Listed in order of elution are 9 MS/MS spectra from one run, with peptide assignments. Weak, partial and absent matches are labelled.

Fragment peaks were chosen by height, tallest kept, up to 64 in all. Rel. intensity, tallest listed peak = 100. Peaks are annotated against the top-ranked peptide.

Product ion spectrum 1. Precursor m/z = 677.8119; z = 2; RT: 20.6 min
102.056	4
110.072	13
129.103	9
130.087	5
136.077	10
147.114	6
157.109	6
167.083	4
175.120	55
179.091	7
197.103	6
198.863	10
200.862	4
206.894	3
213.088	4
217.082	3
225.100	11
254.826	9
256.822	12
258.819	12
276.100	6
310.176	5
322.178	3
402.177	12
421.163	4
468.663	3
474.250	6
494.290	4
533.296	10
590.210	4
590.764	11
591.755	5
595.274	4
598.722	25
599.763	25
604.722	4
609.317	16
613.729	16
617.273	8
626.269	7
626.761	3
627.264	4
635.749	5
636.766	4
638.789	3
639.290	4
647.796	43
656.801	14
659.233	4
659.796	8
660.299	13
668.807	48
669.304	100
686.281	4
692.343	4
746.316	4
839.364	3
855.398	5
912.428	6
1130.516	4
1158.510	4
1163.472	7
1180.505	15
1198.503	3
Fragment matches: 102.056 -> imm E; 110.072 -> imm H; 136.077 -> imm Y; 157.109 -> y1-H2O; 175.120 -> y1; 197.103 -> a2; 225.100 -> b2; 494.290 -> b4; 590.764 -> b9^2; 609.317 -> b5; 617.273 -> y4; 668.807 -> precursor-H2O^2; 669.304 -> precursor-NH3^2; 746.316 -> y5; 1130.516 -> y8; 1163.472 -> b9-NH3; 1180.505 -> b9
Peptide: SHLRDEQYER and a sodium ion in place of a proton (+21.982 Da), position not fixed by the fragments
Conf.: 90%
Next best: none
Protein: Uncharacterized protein (NUO4, Q5A785)

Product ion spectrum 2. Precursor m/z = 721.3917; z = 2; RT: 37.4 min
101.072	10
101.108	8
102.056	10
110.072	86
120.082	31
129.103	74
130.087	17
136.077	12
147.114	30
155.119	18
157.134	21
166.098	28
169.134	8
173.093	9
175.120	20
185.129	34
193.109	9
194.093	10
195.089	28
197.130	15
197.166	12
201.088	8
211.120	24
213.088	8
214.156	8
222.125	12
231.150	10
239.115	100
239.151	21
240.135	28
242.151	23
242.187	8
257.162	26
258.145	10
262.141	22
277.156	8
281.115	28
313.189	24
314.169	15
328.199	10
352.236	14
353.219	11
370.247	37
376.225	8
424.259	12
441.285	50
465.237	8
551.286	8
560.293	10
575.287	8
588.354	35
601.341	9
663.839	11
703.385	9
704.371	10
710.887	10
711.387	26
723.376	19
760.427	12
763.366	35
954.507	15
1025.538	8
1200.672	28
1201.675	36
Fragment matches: 101.108 -> imm K; 102.056 -> imm E; 110.072 -> imm H; 129.103 -> y1-H2O; 130.087 -> y1-NH3; 147.114 -> y1; 157.134 -> a2; 185.129 -> b2; 262.141 -> y2; 314.169 -> b3; 663.839 -> y13^2; 760.427 -> y7; 954.507 -> y9; 1025.538 -> y10
Peptide: IAETAGHTVANLDK picked at isotope +2
Conf.: 90%
Next best: none
Elemental formula: C61H102N18O22 | Cleavages seen: 8 of 13 | Protein: Ribonucleoside-diphosphate reductase (RNR1, Q5A0N3) | Residues the ladder does not order: G6-H7, T8-L12

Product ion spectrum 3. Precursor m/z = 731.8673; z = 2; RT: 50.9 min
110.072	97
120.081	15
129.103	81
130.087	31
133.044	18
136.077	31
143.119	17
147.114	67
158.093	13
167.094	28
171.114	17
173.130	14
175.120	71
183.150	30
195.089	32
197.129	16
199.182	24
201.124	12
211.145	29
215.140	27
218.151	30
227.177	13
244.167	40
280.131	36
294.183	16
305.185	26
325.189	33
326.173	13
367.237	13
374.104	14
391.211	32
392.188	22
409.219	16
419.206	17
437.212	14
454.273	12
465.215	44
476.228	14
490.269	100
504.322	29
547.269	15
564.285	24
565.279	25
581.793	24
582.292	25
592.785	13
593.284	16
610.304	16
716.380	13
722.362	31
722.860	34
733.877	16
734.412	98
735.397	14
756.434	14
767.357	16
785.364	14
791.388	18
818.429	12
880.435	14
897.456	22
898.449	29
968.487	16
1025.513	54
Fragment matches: 110.072 -> imm H; 129.103 -> y1-H2O; 130.087 -> y1-NH3; 133.044 -> imm C(cam); 136.077 -> imm Y; 143.119 -> int(LG-CO); 147.114 -> y1; 167.094 -> int(GH-CO); 171.114 -> int(LG); 195.089 -> int(GH); 201.124 -> y2-NH3; 215.140 -> a2; 218.151 -> y2; 305.185 -> y3; 419.206 -> b4-H2O; 437.212 -> b4; 465.215 -> y4; 476.228 -> b5-H2O; 547.269 -> b6-H2O; 564.285 -> y5; 565.279 -> b6; 581.793 -> y11^2; 582.292 -> y11^2 M+1; 610.304 -> y12^2; 716.380 -> y7-H2O; 722.362 -> precursor-H2O^2; 722.860 -> precursor-NH3^2; 767.357 -> b8-H2O; 785.364 -> b8; 880.435 -> b9-H2O; 897.456 -> y8; 898.449 -> b9; 968.487 -> y9; 1025.513 -> y10
Peptide: ELGHGAYGIVC[+57.0215]SAK picked at isotope +1
Conf.: 99%
Next best: none
Elemental formula: C63H100N18O20S | Cleavages seen: 11 of 13 | Protein: Mitogen-activated protein kinase MKC1 (MKC1, Q5AAG6) | Residues the ladder does not order: E1-L2, Y7-G8

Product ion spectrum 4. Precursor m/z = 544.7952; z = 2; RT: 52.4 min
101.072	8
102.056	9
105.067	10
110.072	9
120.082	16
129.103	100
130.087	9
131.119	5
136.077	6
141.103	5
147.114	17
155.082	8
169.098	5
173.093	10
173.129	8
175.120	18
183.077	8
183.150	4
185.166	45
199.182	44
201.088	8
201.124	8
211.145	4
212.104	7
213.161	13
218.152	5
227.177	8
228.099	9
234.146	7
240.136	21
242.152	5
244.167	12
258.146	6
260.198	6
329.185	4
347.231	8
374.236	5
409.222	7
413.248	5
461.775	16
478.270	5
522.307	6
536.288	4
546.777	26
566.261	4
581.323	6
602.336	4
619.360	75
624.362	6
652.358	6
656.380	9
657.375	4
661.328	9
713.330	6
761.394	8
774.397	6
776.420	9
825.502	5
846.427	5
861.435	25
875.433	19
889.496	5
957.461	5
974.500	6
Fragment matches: 102.056 -> imm E; 129.103 -> y1-H2O; 130.087 -> y1-NH3; 147.114 -> y1; 185.166 -> a2; 213.161 -> b2; 234.146 -> y2; 347.231 -> y3; 478.270 -> y4; 761.394 -> y7; 875.433 -> y8; 974.500 -> y9
Peptide: IVNGPEMLSK picked at isotope +1
Conf.: 90%
Next best: none
Elemental formula: C47H82N12O15S | Cleavages seen: 7 of 9 | Protein: Vesicular-fusion protein SEC18 (SEC18, P34732) | Residues the ladder does not order: G4-E6

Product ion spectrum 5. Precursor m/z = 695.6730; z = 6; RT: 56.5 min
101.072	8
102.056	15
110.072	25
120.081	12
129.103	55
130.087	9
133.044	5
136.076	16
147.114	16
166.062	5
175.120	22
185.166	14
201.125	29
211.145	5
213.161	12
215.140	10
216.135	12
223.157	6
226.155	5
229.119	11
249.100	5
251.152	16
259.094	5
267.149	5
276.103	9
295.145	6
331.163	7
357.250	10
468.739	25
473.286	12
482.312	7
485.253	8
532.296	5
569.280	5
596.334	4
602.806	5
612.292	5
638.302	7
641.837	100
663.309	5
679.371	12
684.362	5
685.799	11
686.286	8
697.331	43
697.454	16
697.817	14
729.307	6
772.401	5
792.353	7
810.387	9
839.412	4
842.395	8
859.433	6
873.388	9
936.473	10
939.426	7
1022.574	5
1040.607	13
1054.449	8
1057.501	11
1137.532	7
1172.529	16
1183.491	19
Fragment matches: 101.072 -> imm Q; 102.056 -> imm E; 110.072 -> imm H; 129.103 -> y1-H2O; 130.087 -> y1-NH3; 147.114 -> y1; 201.125 -> a2; 229.119 -> b2; 357.250 -> y3; 569.280 -> b14^3; 612.292 -> b15^3; 859.433 -> y22^3; 873.388 -> b7; 1022.574 -> y9-H2O; 1040.607 -> y9
Peptide: DLEEKEEIPKNEHNEQGEQNENNEHIPTLEDKPLK picked at isotope +2
Conf.: 45%
Next best: none

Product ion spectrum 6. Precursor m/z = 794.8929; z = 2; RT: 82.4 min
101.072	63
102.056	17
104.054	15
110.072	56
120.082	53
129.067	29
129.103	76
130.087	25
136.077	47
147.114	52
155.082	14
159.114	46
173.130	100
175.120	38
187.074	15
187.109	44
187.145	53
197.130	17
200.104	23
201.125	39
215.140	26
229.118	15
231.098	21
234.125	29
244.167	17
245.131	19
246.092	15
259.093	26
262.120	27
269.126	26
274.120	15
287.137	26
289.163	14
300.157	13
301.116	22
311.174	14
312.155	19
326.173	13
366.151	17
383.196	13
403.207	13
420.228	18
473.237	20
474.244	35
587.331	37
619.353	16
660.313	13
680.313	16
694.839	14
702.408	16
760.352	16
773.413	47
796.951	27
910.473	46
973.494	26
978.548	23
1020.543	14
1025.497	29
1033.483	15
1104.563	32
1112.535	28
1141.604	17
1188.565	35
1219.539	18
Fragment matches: 101.072 -> a2; 110.072 -> imm H; 129.067 -> b2; 136.077 -> imm Y; 175.120 -> y1; 200.104 -> b3; 269.126 -> b4-H2O; 287.137 -> b4; 289.163 -> y3; 403.207 -> y4; 474.244 -> y5; 587.331 -> y6; 694.839 -> y12^2; 773.413 -> y7; 910.473 -> y8; 1025.497 -> y9; 1188.565 -> y10
Peptide: GAASLYDHWLANGGR picked at isotope +1
Conf.: 99%
Next best: none
Elemental formula: C70H102N22O21 | Cleavages seen: 12 of 14 | Protein: Zinc metalloprotease (VPS70, A0A1D8PQI1) | Residues the ladder does not order: G1-A2

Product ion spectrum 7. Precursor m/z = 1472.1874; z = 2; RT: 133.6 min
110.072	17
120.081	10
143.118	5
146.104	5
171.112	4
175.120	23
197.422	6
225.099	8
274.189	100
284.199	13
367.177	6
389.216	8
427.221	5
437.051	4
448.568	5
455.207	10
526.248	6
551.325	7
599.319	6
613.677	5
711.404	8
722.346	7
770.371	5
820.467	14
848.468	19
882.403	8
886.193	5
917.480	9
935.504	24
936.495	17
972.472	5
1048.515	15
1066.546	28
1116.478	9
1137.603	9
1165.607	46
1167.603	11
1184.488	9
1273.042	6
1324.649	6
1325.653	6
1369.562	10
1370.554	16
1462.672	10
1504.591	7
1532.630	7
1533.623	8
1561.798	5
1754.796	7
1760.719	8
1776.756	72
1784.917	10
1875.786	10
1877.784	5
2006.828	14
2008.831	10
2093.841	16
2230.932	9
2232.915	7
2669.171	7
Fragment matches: 110.072 -> imm H; 120.081 -> imm F; 143.118 -> a2; 171.112 -> b2; 175.120 -> y1; 225.099 -> int(HS); 274.189 -> y2; 284.199 -> b3; 389.216 -> y3; 455.207 -> int(HSMV); 551.325 -> b6-H2O; 711.404 -> b8; 722.346 -> y6; 820.467 -> a9; 848.468 -> b9; 917.480 -> b10-H2O; 935.504 -> b10; 1048.515 -> b11-H2O; 1066.546 -> b11; 1165.607 -> b12; 1184.488 -> y10; 1273.042 -> y23^2; 1369.562 -> y12; 1370.554 -> y12 M+1; 1462.672 -> precursor-NH3^2; 1532.630 -> y13; 1533.623 -> y13 M+1; 1776.756 -> y15; 2006.828 -> y17; 2230.932 -> y19
Peptide: GIILGDAAHSMVPFYGQGMNC[+57.0215]GFEDVR picked at isotope +2
Conf.: 99%
Next best: none
Elemental formula: C128H193N35O39S3 | Cleavages seen: 15 of 26 | Protein: Kynurenine 3-monooxygenase (BNA4, Q5A7M3) | Residues the ladder does not order: G1-I2, G5-A8, P13-F14, G16-Q17, G18-C21, G22-E24

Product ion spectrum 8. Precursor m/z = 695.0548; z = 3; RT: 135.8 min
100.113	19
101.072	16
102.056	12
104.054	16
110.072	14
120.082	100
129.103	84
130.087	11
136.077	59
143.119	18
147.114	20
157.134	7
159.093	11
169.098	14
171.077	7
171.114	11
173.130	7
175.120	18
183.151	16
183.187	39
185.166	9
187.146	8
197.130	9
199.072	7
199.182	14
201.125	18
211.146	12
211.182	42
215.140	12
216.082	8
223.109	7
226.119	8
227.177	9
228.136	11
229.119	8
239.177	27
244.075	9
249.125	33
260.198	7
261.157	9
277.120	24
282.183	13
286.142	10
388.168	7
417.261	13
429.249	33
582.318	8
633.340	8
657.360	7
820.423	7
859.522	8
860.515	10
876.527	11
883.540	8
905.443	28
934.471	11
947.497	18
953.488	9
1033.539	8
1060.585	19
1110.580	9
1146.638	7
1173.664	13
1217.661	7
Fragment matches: 102.056 -> imm E; 104.054 -> imm M; 120.082 -> imm F; 136.077 -> imm Y; 175.120 -> y1; 657.360 -> y11-NH3^2; 905.443 -> y7; 1033.539 -> y8; 1217.661 -> y10
Peptide: MKLDYVLALKPEDFLER picked at isotope +3
Conf.: 60%
Next best: none

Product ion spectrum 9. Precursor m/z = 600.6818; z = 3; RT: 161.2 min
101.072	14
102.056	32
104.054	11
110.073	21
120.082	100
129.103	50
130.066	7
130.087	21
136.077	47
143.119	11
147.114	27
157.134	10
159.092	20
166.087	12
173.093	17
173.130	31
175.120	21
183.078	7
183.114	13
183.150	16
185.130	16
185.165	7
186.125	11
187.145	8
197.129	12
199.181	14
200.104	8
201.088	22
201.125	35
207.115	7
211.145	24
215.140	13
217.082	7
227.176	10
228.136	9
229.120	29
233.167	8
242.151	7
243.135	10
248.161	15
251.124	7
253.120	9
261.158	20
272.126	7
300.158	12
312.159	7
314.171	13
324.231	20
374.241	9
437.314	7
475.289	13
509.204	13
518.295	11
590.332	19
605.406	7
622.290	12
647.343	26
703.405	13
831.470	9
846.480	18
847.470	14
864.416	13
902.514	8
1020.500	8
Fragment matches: 102.056 -> imm E; 129.103 -> y1-H2O; 130.087 -> y1-NH3; 147.114 -> y1; 183.150 -> a2; 211.145 -> b2; 248.161 -> y2; 324.231 -> b3; 437.314 -> b4; 518.295 -> y5; 605.406 -> b6-H2O; 647.343 -> y6
Peptide: IPLIVSLTDSIENGVTK picked at isotope +1
Conf.: 90%
Next best: none
Elemental formula: C80H139N19O27 | Cleavages seen: 7 of 16 | Protein: protein-tyrosine-phosphatase (PTP3, A0A1D8PU75) | Residues the ladder does not order: I1-P2, V5-I11, N13-V15

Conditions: Species of origin: Candida albicans. Isolated mitochondria; filter-aided sample preparation with trypsin digestion on 30 kDa spin filters; LC-MS/MS on an LTQ Orbitrap Elite. Sample details: material: isolated mitochondria; extract: FASP trypsin digest. Proteolysis was carried out with trypsin. Instrument: LTQ Orbitrap Elite, HCD.